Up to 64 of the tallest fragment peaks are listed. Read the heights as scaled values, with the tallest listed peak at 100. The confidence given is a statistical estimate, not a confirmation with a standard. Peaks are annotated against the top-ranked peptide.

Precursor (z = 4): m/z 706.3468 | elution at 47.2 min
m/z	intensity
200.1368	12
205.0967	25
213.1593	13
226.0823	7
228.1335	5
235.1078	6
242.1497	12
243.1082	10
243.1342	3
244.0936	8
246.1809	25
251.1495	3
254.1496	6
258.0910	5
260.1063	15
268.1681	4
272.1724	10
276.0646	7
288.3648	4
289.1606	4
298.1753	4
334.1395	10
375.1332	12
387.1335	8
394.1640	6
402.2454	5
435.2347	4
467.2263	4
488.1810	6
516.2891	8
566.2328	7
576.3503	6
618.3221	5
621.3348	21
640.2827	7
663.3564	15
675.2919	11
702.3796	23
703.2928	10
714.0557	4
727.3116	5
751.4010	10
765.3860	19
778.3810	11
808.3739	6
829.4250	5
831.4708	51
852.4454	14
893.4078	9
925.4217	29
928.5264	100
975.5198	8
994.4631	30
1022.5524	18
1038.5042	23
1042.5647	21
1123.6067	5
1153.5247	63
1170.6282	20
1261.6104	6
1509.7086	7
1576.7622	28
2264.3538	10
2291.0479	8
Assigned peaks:
246.1809	y2
751.4010	y6
852.4454	y7
1022.5524	y9
1123.6067	y10
244.0936	b2
566.2328	b5
703.2928	b6
226.0823	b2-H2O
Match: DQANHHPSIVITPC[Carbamidomethyl]ETGLTFDKDVK - high, 90%
Modifications: carbamidomethylation on C14
Chemical formula: C122H192N34O41S
Monoisotopic mass: 2821.3705 Da
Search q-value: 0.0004
Measured neutral mass: 2821.358 Da
Probably mixed in: FGEESPYHQNPPLSVYPR/3 at m/z 706.34, with b2 205.0967, y2 272.1724, b3 334.1395, y3 435.2347, y5 621.3348, y7 831.4708, y8 928.5264, y9 1042.5647, y10 1170.6282

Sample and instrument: This sample is of Schistosoma mansoni origin. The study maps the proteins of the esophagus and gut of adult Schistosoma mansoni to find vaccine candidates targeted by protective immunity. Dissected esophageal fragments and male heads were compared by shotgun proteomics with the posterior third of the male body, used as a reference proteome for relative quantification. The proteins had been digested by trypsin.